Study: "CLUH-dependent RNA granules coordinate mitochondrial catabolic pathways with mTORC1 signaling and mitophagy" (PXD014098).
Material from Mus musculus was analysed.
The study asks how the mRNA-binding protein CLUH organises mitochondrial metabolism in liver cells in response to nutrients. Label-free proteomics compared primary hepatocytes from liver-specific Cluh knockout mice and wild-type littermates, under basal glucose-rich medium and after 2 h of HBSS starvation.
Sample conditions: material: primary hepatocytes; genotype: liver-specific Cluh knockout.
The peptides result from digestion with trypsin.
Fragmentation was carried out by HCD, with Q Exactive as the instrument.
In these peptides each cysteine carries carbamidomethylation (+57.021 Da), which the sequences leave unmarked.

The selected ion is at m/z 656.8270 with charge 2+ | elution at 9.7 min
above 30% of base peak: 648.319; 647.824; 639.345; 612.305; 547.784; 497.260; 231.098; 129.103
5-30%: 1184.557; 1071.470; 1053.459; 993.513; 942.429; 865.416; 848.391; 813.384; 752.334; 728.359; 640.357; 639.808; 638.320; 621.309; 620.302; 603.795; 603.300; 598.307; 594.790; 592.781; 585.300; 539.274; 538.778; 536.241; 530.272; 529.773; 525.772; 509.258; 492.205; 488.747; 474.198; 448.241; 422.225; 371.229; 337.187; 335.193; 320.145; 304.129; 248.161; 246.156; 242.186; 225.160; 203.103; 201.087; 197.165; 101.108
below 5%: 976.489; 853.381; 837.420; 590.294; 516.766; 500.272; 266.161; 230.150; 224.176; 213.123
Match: KLEENNHKTEA - near certain
Elemental formula: C54H89N17O21
Calculated monoisotopic mass: 1311.6419 Da
Error: -1.9 ppm
Bonds covered: 9 of 10
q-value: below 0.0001
Species: Mus musculus
Measured neutral mass: 1311.639 Da
Order not shown by the fragments: none
Peak annotations:
101.108 a_1
201.087 y_2-H2O
203.103 int(TE-CO)
224.176 b_2-H2O
225.160 b_2-NH3
230.150 int(KT)
231.098 int(TE)
242.186 b_2
266.161 int(HK)
320.145 y_3
371.229 b_3
448.241 y_4
488.747 b_8-NH3(2+)
497.260 b_8(2+)
500.272 b_4
536.241 y_9(2+)
538.778 b_9-H2O(2+)
539.274 b_9-NH3(2+)
547.784 b_9(2+)
585.300 y_5
592.781 y_10(2+)
603.300 b_10-H2O(2+)
603.795 b_10-NH3(2+)
612.305 b_10(2+)
647.824 prec-H2O(2+)
648.319 prec-NH3(2+)
728.359 b_6
813.384 y_7
837.420 a_7
848.391 b_7-NH3
865.416 b_7
942.429 y_8
976.489 b_8-NH3
993.513 b_8
1053.459 y_9-H2O
1071.470 y_9
1184.557 y_10